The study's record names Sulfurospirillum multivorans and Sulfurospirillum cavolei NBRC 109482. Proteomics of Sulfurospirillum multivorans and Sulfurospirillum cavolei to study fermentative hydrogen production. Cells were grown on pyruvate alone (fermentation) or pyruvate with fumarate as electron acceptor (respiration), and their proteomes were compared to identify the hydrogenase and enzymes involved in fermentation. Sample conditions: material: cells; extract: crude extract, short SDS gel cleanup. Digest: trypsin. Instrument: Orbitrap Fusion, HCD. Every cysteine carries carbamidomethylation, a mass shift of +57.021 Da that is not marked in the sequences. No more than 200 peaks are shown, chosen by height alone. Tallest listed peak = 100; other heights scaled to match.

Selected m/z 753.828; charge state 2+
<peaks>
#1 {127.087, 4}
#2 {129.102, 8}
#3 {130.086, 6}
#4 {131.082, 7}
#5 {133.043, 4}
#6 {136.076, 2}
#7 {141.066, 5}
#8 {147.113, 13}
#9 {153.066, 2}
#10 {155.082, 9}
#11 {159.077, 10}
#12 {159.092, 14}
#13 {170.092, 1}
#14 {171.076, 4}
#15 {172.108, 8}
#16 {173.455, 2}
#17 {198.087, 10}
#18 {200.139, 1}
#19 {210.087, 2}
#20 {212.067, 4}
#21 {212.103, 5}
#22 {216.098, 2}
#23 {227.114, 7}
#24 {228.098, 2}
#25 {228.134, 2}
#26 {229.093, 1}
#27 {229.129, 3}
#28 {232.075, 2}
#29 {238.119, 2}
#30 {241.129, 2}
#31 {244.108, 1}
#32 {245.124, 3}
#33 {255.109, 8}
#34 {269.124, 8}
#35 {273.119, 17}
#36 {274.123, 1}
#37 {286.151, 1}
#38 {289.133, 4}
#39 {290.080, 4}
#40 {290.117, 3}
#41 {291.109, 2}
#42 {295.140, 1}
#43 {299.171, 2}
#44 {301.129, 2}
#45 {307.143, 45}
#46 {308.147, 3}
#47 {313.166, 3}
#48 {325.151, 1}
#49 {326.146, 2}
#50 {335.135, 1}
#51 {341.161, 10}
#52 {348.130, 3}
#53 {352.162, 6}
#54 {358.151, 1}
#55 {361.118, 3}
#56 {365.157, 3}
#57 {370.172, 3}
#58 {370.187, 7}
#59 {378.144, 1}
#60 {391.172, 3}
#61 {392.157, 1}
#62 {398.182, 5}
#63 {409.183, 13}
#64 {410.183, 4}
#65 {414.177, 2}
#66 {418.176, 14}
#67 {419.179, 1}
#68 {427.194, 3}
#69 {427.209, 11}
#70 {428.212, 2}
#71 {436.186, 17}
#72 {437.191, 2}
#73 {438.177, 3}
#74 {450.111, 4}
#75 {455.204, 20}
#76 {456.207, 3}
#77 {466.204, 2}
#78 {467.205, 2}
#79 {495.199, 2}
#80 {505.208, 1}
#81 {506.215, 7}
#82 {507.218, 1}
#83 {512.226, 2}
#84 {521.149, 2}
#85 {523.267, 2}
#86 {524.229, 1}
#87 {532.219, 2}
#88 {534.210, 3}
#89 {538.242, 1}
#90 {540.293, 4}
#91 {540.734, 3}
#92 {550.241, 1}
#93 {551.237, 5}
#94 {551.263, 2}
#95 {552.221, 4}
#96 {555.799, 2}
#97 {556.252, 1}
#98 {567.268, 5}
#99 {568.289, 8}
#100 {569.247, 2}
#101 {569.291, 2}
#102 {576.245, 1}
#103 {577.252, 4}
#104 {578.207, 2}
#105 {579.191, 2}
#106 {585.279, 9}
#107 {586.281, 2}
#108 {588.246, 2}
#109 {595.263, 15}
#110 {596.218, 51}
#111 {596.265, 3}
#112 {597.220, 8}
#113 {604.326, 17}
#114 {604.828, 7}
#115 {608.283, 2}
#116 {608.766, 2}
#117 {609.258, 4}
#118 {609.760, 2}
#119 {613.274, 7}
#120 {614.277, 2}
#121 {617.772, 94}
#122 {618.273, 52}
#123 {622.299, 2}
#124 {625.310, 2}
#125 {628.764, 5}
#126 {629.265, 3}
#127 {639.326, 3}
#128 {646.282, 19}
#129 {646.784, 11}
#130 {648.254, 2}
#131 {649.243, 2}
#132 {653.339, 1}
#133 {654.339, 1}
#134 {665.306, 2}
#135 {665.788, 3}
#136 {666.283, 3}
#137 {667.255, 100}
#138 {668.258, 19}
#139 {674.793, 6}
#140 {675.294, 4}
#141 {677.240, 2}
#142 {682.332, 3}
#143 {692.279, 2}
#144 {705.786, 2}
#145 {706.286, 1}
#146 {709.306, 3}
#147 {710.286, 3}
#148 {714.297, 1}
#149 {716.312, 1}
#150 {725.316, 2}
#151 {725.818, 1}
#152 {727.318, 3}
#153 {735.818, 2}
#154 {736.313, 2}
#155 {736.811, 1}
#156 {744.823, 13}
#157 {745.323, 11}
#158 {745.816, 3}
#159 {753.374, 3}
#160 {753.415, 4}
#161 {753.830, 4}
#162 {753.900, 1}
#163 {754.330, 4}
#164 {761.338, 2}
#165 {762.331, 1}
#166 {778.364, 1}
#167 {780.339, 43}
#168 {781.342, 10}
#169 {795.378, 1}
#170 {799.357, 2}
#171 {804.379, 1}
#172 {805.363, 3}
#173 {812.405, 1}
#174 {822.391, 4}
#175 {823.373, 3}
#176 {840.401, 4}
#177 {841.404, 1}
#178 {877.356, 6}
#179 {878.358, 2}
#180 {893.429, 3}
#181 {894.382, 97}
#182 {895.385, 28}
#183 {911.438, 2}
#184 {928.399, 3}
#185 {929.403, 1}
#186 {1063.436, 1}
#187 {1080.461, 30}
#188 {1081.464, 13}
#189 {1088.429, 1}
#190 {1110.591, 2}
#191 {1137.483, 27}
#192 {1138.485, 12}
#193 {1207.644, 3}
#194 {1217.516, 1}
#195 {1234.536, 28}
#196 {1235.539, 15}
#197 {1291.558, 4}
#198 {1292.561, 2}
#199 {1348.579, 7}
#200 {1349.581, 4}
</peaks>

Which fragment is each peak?
147.113 (y1), 307.143 (y2), 436.186 (y3), 596.218 (y4), 667.255 (y5), 780.339 (y6), 894.382 (y7), 1080.461 (y8), 540.734 (y8 2+), 1137.483 (y9), 569.247 (y9 2+), 1234.536 (y10), 617.772 (y10 2+), 1291.558 (y11), 646.282 (y11 2+), 1348.579 (y12), 674.793 (y12 2+), 725.316 (y13 2+), 159.077 (b2), 216.098 (b3), 273.119 (b4), 370.172 (b5), 427.194 (b6), 613.274 (b7), 727.318 (b8), 840.401 (b9), 911.438 (b10), 129.102 (y1-H2O), 130.086 (y1-NH3), 289.133 (y2-H2O), 290.117 (y2-NH3), 418.176 (y3-H2O), 578.207 (y4-H2O), 579.191 (y4-NH3), 649.243 (y5-H2O), 762.331 (y6-H2O), 877.356 (y7-NH3), 1063.436 (y8-NH3), 532.219 (y8-NH3 2+), 1217.516 (y10-NH3), 608.766 (y10-H2O 2+), 609.258 (y10-NH3 2+), 665.788 (y12-H2O 2+), 666.283 (y12-NH3 2+), 716.312 (y13-H2O 2+), 141.066 (b2-H2O), 198.087 (b3-H2O), 255.109 (b4-H2O), 352.162 (b5-H2O), 409.183 (b6-H2O), 595.263 (b7-H2O), 709.306 (b8-H2O), 710.286 (b8-NH3), 822.391 (b9-H2O), 823.373 (b9-NH3), 893.429 (b10-H2O), 131.082 (a2), 245.124 (a4), 585.279 (a7), 812.405 (a9), 744.823 (prec-H2O 2+), 753.830 (prec 2+), 127.087 (internal-GP-CO), 155.082 (internal-GP), 200.139 (internal-NI-CO), 212.103 (internal-GGP), 228.134 (internal-NI), 232.075 (internal-AC), 244.108 (internal-GW), 269.124 (internal-GGPG), 290.080 (internal-CE), 299.171 (internal-NIA), 301.129 (internal-WN), 341.161 (internal-PGW), 358.151 (internal-GWN), 361.118 (internal-ACE), 398.182 (internal-GPGW), 450.111 (internal-CEC), 455.204 (internal-PGWN), 521.149 (internal-ACEC), 568.289 (internal-PGWNI), 639.326 (internal-PGWNIA), 133.043 (imm. C(cam)), 159.092 (imm. W), 274.123 (b4 iso1), 308.147 (y2 iso1), 410.183 (b6-H2O iso1), 419.179 (y3-H2O iso1), 437.191 (y3 iso1), 456.207 (internal-PGWN iso1), 569.291 (internal-PGWNI iso1), 586.281 (a7 iso1), 596.265 (b7-H2O iso1), 597.220 (y4 iso1), 609.760 (y10-NH3 2+ iso1), 614.277 (b7 iso1), 618.273 (y10 2+ iso1), 646.784 (y11 2+ iso1), 668.258 (y5 iso1), 675.294 (y12 2+ iso1), 725.818 (y13 2+ iso1), 745.323 (prec-H2O 2+ iso1), 754.330 (prec 2+ iso1), 781.342 (y6 iso1), 841.404 (b9 iso1), 878.358 (y7-NH3 iso1), 895.385 (y7 iso1), 1081.464 (y8 iso1), 1138.485 (y9 iso1), 1235.539 (y10 iso1), 1292.561 (y11 iso1), 1349.581 (y12 iso1)

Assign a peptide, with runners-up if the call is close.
{"GTGGPGWNIACECK": 0.99}

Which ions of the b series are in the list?
b2, b3, b4, b5, b6, b7, b8, b9 and b10.

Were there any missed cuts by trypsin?
None were missed.

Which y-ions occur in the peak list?
y1, y2, y3, y4, y5, y6, y7, y8, y9, y10, y11, y12 and y13.

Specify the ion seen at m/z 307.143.
m/z 307.143 corresponds to y2, i.e. the last 2 residues (CK), charge 1+.